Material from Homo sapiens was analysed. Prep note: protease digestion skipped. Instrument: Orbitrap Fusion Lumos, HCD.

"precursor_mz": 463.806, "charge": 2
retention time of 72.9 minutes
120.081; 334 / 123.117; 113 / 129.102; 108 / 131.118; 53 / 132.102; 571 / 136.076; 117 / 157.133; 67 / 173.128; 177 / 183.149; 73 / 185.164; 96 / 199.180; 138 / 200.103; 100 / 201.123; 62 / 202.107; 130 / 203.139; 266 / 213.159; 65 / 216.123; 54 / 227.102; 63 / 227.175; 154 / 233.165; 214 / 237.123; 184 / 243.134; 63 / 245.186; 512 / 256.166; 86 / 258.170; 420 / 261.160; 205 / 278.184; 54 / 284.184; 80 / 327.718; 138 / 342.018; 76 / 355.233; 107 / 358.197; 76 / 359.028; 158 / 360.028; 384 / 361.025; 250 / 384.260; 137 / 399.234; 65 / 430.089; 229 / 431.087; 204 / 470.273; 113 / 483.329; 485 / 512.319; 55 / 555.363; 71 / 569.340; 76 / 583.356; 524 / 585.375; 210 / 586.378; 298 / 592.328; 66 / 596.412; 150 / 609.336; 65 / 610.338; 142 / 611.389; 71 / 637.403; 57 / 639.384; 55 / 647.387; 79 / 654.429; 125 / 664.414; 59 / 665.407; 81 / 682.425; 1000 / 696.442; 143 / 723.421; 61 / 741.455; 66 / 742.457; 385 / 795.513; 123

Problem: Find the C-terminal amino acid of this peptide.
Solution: Leucine or isoleucine (L/I).

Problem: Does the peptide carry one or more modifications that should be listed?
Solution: Modifications to report: none.

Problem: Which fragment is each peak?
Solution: y1 132.102; y2 245.186; b2 200.103; b4 399.234; b5 470.273; b6 583.356; b7 682.425; b8 795.513; y2-18 227.175; b7-18 664.414; a6 555.363; a7 654.429; AAL internal 256.166; AALV internal 355.233; KAAL internal 384.260

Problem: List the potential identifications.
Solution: AQKAALVLL (0.98)

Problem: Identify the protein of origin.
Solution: Stimulator of interferon genes protein (STING1, Q86WV6), residues 18 to 26.

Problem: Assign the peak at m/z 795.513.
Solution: m/z 795.513 represents b8, namely the first 8 residues (AQKAALVL), charge 1+.

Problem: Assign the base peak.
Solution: At m/z 682.425: b7, corresponding to the first 7 residues (AQKAALV), charge 1+.

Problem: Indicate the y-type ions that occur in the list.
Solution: y1 and y2.